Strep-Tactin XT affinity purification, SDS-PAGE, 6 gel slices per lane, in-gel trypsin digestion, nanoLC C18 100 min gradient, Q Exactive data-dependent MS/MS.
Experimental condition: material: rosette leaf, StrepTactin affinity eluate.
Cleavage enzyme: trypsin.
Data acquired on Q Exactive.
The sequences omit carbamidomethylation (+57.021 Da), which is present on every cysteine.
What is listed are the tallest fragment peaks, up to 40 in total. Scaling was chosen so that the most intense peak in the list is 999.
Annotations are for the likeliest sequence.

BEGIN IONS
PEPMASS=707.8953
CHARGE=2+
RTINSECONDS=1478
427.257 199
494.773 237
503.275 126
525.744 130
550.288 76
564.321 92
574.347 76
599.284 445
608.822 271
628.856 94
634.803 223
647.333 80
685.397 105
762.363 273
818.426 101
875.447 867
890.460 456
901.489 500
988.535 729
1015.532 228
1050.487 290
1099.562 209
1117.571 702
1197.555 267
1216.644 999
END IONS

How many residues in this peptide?
13 amino acid residues.

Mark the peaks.
y5	574.347
y7	818.426
y8	875.447
y9	988.535
y9^2	494.773
y10	1117.571
y11	1216.644
y11^2	608.822
b4	427.257
y6-H2O	685.397
y10-H2O	1099.562
y10-H2O^2	550.288

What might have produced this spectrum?
VVVELGDEIDAKK (0.99)